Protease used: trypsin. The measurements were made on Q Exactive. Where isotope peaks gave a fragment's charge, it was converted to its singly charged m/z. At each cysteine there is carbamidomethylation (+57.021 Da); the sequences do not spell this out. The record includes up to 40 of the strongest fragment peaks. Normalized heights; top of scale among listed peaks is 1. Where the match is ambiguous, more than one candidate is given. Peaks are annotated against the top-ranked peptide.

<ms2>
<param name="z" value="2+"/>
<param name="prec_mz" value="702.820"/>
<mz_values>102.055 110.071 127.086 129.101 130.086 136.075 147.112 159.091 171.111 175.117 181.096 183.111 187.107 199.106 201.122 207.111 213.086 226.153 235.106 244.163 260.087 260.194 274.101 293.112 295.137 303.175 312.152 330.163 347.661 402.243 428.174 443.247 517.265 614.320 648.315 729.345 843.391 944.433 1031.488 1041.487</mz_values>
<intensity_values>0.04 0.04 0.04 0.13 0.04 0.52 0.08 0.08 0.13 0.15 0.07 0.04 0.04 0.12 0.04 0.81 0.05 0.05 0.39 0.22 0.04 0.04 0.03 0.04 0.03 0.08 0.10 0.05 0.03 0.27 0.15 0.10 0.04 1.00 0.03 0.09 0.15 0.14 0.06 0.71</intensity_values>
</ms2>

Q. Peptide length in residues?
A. 12 residues.

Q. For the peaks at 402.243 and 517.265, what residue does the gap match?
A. Gap: 115.022 | Match: aspartate (D) | Residue mass: 115.027

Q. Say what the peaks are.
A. 175.117 (y1 +R) | 303.175 (y2 +Q) | 402.243 (y3 +V) | 517.265 (y4 +D) | 614.320 (y5 +P) | 729.345 (y6 +D) | 843.391 (y7 +N) | 944.433 (y8 +T) | 1041.487 (y9 +P) | 235.106 (b2 +AY) | 207.111 (a2) | 171.111 (PT-CO internal) | 181.096 (PT-H2O internal) | 199.106 (PT internal) | 213.086 (DP internal) | 293.112 (YE internal) | 312.152 (PDV internal) | 428.174 (PTND internal) | 102.055 (immonium E) | 136.075 (immonium Y)

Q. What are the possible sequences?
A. AYEPTNDPDVQR
Assignment confidence: 99%

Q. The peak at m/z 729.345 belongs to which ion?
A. m/z: 729.345 | Ion: y6 | Description: the last 6 residues (DPDVQR), charge 1+

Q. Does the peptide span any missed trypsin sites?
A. None present.

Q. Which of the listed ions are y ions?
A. y1, y2, y3, y4, y5, y6, y7, y8 and y9.

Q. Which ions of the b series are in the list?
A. b2.